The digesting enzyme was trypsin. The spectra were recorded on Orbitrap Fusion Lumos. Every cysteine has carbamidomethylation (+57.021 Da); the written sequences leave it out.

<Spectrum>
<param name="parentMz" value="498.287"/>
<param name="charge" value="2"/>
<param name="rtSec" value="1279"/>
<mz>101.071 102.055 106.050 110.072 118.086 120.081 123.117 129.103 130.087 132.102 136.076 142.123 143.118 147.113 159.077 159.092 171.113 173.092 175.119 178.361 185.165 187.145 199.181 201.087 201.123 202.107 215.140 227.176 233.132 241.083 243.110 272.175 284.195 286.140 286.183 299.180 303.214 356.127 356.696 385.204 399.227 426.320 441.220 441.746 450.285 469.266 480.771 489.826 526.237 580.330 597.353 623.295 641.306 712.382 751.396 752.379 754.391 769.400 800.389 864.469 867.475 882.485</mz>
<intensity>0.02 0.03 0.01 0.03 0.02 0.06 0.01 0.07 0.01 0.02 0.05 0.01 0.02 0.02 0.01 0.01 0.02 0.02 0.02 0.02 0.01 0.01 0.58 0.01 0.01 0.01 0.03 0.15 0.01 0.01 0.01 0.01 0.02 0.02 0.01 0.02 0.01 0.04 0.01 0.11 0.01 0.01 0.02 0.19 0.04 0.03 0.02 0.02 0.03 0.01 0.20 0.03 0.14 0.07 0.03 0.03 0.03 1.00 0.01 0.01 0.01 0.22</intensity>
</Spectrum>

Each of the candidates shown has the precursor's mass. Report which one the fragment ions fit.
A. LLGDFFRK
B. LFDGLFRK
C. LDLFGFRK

Answer: A

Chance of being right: 99%
Labelled peaks:
120.081  imm F
129.103  y1-H2O
130.087  y1-NH3
143.118  LG-CO internal
147.113  y1
171.113  LG internal
199.181  a2
227.176  b2
284.195  b3
286.140  LGD internal
299.180  y4²⁺
303.214  y2
356.696  y5²⁺
385.204  y6²⁺
399.227  b4
441.746  y7²⁺
450.285  y3
580.330  y4-NH3
597.353  y4
712.382  y5
751.396  y6-H2O
752.379  y6-NH3
769.400  y6
864.469  y7-H2O
882.485  y7